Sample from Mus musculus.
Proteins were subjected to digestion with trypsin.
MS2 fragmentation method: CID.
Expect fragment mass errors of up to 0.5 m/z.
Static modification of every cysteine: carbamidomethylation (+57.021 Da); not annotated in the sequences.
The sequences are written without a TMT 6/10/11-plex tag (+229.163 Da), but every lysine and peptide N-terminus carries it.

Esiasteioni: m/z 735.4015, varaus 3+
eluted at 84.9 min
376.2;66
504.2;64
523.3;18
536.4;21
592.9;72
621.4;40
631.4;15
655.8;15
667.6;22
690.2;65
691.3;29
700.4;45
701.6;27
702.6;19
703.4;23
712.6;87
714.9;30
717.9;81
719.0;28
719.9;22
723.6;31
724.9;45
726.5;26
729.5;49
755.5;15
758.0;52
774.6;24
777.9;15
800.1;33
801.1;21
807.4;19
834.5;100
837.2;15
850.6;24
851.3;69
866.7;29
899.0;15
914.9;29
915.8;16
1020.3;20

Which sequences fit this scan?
{"GSNVLDQQLGCLWQK": "almost certain, 99%"}

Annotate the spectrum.
b9^2 592.9, b13^2 851.3, y1 376.2, y3 690.2, y2 504.2, b12^2 758.0, precursor-18^3 729.5, b5 700.4, b10^2 621.4, y3 iso1 691.3, b14^2 914.9, b8^2 536.4, y6 1020.3, y8^2 631.4

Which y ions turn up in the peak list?
y1, y2, y3, y6 and y8.

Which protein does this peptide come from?
WD repeat-containing protein 1 (Wdr1, O88342), residues 275 to 289.